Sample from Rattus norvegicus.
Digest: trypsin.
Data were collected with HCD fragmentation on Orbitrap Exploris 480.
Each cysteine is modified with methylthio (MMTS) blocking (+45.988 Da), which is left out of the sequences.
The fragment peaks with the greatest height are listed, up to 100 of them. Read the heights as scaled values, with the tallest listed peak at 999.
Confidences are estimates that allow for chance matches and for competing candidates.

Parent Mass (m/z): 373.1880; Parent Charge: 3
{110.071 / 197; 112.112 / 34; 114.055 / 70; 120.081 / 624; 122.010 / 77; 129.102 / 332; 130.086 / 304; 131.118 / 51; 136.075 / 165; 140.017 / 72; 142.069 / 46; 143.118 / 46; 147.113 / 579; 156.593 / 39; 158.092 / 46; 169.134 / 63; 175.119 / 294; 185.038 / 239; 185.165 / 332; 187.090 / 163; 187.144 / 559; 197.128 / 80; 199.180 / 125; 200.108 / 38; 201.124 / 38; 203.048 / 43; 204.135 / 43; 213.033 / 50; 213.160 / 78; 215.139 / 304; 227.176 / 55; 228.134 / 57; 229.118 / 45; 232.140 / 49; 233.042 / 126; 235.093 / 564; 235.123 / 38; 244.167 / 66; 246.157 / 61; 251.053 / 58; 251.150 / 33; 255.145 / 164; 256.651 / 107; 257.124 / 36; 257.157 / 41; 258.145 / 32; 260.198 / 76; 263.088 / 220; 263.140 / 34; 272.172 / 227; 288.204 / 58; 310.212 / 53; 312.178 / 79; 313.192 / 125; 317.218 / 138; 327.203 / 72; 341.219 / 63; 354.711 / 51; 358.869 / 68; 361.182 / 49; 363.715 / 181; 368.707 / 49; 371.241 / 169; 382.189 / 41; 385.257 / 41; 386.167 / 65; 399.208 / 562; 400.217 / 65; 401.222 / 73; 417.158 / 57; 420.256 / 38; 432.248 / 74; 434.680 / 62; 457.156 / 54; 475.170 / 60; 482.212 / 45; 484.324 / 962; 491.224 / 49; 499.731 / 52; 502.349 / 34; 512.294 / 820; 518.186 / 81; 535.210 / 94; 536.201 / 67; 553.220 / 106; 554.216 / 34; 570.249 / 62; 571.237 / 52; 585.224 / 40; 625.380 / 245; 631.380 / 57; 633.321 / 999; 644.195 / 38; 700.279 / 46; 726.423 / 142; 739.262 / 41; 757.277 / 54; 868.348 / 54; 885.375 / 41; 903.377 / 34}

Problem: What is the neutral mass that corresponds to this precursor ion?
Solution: The neutral mass is 1116.542 Da, from (m/z − 1.00728) × 3.

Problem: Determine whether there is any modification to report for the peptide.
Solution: The answer is no.

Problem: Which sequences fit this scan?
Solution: ECLTLLSHR
Posterior probability: 0.99

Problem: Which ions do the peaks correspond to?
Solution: {"y1": 175.119, "y2": 312.178, "y2 2+": 156.593, "y3": 399.208, "y3 2+": 200.108, "y4": 512.294, "y4 2+": 256.651, "y5": 625.380, "y5 2+": 313.192, "y6": 726.423, "y6 2+": 363.715, "y7 2+": 420.256, "y1-NH3": 158.092, "y3-NH3": 382.189, "y6-H2O 2+": 354.711, "b4-H2O": 475.170, "a2": 251.053, "Imm-H": 110.071}

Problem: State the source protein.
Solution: Metaxin-1 (Mtx1, A0A0G2JU49), residues 330 to 338 (not unique: other genes encoding it, 1).